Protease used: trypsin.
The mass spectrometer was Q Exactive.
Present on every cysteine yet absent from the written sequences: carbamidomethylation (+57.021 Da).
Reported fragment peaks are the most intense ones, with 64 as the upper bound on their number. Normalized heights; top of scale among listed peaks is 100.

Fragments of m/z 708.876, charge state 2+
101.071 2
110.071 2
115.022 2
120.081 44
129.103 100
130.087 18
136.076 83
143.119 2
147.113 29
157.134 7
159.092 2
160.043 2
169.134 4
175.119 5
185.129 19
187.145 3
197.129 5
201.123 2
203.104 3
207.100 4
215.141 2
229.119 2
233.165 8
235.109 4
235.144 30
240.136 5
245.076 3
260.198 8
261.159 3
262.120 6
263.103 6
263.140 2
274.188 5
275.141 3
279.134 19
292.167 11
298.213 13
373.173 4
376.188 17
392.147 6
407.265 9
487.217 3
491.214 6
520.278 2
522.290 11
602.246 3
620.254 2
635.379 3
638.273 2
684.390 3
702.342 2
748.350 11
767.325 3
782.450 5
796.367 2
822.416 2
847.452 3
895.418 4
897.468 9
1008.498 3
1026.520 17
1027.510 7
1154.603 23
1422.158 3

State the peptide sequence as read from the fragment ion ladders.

Neutral precursor mass: 1415.737 Da, from m/z 708.876 at charge 2+.

y-ion series, C-terminus onward, starting at 19.018 (water plus a proton):
y1 147.113: +128.095 = K
y2 260.198: +113.085 = L/I
y3 407.265: +147.067 = F
y4 522.290: +115.025 = D
y5 635.379: +113.089 = L/I
y6 782.450: +147.071 = F
y7 897.468: +115.018 = D
y8 1026.520: +129.052 = E
y9 1154.603: +128.083 = K
Last y ion to whole peptide (MH+): 262.14 = a gap that could be V + Y

The b ladder begins at 1.007 (a proton) and is read from the N-terminus:
b2 263.140: +262.133 = a gap that could be V + Y
b4 520.278: +257.138 = a gap that could be E + K, or R + T

Partial sequence: {262.133}KEDFLDFLK. Mass does not tell L from I, so L stands for either.

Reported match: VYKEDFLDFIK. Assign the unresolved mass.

- VY: calculated 262.132, observed 262.133
Its calculated mass is 1415.734 Da, and the precursor gives 1415.737.

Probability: 99%
Peak annotations: y1 (147.11), y2 (260.20), y3 (407.27), y4 (522.29), y5 (635.38), y6 (782.45), y7 (897.47), y8 (1026.52), y9 (1154.60), b2 (263.14), b4 (520.28), y1-H2O (129.10), y1-NH3 (130.09), y8-H2O (1008.50), a2 (235.14), int. LD-CO (201.12), int. LD (229.12), int. FL-CO (233.17), int. DF-CO (235.11), int. ED (245.08), int. FL (261.16), int. DF (263.10), int. YK (292.17), int. KED (373.17), int. DFL (376.19), int. EDF (392.15), int. DFLD (491.21), imm(F) (120.08), imm(Y) (136.08)